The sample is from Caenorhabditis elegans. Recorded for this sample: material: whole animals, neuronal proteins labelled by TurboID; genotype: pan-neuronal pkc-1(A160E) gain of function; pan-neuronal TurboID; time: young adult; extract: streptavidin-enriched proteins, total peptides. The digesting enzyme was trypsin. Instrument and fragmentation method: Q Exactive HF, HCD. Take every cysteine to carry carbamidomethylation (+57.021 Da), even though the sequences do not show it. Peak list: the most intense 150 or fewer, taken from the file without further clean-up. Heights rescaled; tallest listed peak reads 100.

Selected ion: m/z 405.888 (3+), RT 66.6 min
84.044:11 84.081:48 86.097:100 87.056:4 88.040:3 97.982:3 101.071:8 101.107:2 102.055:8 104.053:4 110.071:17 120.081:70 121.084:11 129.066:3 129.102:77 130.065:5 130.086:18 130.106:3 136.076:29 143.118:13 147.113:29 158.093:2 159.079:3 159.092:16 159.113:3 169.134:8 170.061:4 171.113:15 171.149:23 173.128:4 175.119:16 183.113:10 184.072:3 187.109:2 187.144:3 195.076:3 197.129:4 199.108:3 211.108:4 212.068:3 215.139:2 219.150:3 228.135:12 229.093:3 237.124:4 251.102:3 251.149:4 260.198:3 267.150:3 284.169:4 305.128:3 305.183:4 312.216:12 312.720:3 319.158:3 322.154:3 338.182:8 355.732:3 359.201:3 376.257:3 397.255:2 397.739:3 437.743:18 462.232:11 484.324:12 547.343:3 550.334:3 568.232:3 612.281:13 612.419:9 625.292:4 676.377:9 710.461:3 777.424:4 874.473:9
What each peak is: 147.113 y1, 376.257 y3, 676.377 y6, 777.424 y7, 874.473 y8, 437.743 y8++, 228.135 b2, 129.102 y1-H2O, 130.086 y1-NH3, 211.108 b2-NH3, 84.081 imm. K-NH3, 86.097 imm. L/I, 87.056 imm. N, 101.107 imm. K, 159.092 imm. W, 130.106 y1-H2O isotope
Peptide call: LNNPTGGWTKK
Reliability: 0.99
Mods: none; Chemical formula: C54H86N16O16; Monoisotopic mass: 1214.6408 Da; Backbone bonds with an ion: 6 of 10; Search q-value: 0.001; From protein: Large ribosomal subunit protein uL30 (rpl-7, O01802); Location: 209-219; Species: Caenorhabditis elegans; Stretches of unproven order: L1-N2, G6-W8, T9-K10